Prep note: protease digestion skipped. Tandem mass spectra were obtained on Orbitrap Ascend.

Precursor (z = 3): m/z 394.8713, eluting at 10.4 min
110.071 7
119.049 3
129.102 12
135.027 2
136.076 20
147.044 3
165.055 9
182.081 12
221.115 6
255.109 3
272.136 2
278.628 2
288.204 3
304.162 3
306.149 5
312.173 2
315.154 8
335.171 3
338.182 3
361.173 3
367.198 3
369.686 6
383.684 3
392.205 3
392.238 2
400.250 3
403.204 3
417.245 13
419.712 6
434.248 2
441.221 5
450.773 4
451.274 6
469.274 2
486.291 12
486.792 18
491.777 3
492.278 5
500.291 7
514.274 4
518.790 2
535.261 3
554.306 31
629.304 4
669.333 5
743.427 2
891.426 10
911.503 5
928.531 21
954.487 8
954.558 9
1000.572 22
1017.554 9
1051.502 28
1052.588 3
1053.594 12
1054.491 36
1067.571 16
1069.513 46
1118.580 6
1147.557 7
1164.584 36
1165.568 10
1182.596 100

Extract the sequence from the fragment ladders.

The precursor appears at m/z 394.8713 with charge 3+; its neutral mass is 1181.592 Da.

y ladder, read from the C-terminal end, beginning with water plus a proton (19.018):
y2 288.204: +269.186 = a gap that could be L/I + R
y3 417.245: +129.041 = E
y4 554.306: +137.061 = H
y5 669.333: +115.027 = D
y? 1067.571: +398.238 = a gap of unknown composition
From the last y ion to the whole peptide (MH+): 115.03 = D

Reading from the N-terminal end, the b series starts at a proton (1.007):
b2 272.136: +271.129 = a gap that could be D + R
b4 514.274: +242.138 = a gap that could be E + L/I, or K + N
b5 629.304: +115.030 = D
b? 1051.502: +422.198 = a gap of unknown composition
Going from the last b ion to the whole peptide (MH+ minus water): 113.09 = L/I

Across the two ladders, b 272.136 to the complement of y 1067.571: 156.10 = R
Across the two ladders, b 1051.502 to the complement of y 288.204: 156.10 = R

What the steps support is DR[242.138 Da]DHERL; they leave the rest open. Each L may be isoleucine.

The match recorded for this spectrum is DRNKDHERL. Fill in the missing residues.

NK accounts for the 242.138 gap (calc. 242.138).
Total: 1181.590 Da calculated, 1181.592 Da from the precursor.

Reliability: high, 99%
Annotated peaks: imm H (110.071); b2-NH3 (255.109); b2 (272.136); y2 (288.204); b5-H2O²⁺ (306.149); b5²⁺ (315.154); y5²⁺ (335.171); b6²⁺ (383.684); y3 (417.245); b4 (514.274); y4 (554.306); b5 (629.304); y5 (669.333); b8 (1051.502); y8 (1067.571); p (1182.596)